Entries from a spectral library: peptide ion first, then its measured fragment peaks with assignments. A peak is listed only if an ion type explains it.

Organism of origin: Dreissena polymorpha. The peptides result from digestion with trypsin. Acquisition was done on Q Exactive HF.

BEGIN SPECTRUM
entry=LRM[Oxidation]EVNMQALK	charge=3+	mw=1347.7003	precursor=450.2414
n	m/z	RelativeIntensity	annotation
1	101.071	51	imm Q
2	102.055	26	imm E
3	104.053	25	imm M
4	127.087	7	b2-NH3++
5	129.102	100	y1-H2O+
6	130.086	51	y1-NH3+
7	147.113	67	y1+
8	209.119	7	b3++
9	253.166	24	b2-NH3+
10	260.197	8	y2+
11	270.193	9	b2+
12	273.638	14	b4++
13	331.234	21	y3+
14	417.230	20	b3+
15	441.281	6	y4-H2O+
16	442.268	20	y4-NH3+
17	459.292	7	y4+
18	482.271	24	b4-CH4SO+
19	518.279	28	a4+
20	546.268	59	b4+
21	590.332	9	y5+
22	645.344	9	b5+
23	687.344	8	y6-NH3+
24	695.380	6	b6-CH4SO+
25	704.378	20	y6+
26	759.381	7	b6+
END SPECTRUM
Match probability: 0.99

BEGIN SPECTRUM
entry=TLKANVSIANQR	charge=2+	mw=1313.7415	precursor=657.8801
n	m/z	RelativeIntensity	annotation
1	175.119	100	y1+
2	187.144	69	a2+
3	215.139	21	b2+
4	688.371	60	y6+
5	787.445	14	y7+
6	901.487	54	y8+
7	972.524	98	y9+
8	1012.588	20	b10+
9	1100.613	17	y10+
END SPECTRUM
Match probability: 0.99

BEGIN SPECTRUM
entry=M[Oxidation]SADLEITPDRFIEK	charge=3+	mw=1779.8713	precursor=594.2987
n	m/z	RelativeIntensity	annotation
1	129.102	100	y1-H2O+
2	130.086	38	y1-NH3+
3	147.113	36	y1+
4	171.076	14	b2-CH4SO+
5	207.079	15	a2+
6	235.075	18	b2+
7	242.114	5	b3-CH4SO+
8	256.093	16	internal SAD-H2O
9	258.144	15	y2-H2O+
10	274.102	5	internal SAD
11	276.156	4	y2+
12	300.155	5	internal ADL
13	306.110	5	b3+
14	358.161	14	internal DLE
15	421.139	4	b4+
16	444.238	4	y7-NH3++
17	452.749	18	y7++
18	503.269	5	y8++
19	559.812	5	y9++
20	599.268	4	b6-CH4SO+
21	692.408	13	y5+
22	758.380	6	internal PDRFIE
23	886.490	5	y7-H2O+
24	887.468	4	y7-NH3+
25	904.488	65	y7+
26	1005.531	41	y8+
27	1118.618	17	y9+
28	1247.648	6	y10+
END SPECTRUM
Match probability: 0.99

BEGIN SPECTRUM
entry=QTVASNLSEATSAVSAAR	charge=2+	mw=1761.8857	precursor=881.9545
n	m/z	RelativeIntensity	annotation
1	175.120	29	y1+
2	201.123	5	internal TV
3	212.102	25	b2-H2O+
4	213.088	7	b2-NH3+
5	230.113	23	b2+
6	246.156	5	y2+
7	311.170	21	b3-H2O+
8	312.155	19	b3-NH3+
9	329.181	9	b3+
10	382.207	5	b4-H2O+
11	383.192	9	b4-NH3+
12	404.224	18	y4+
13	661.361	10	y7+
14	697.352	16	b7-NH3+
15	762.412	25	y8+
16	833.440	43	y9+
17	872.946	23	precursor-H2O++
18	962.481	50	y10+
19	1049.523	100	y11+
20	1162.615	35	y12+
21	1276.641	30	y13+
22	1346.639	6	y14-NH3+
23	1363.697	48	y14+
24	1434.724	48	y15+
25	1533.782	22	y16+
END SPECTRUM
Match probability: 0.99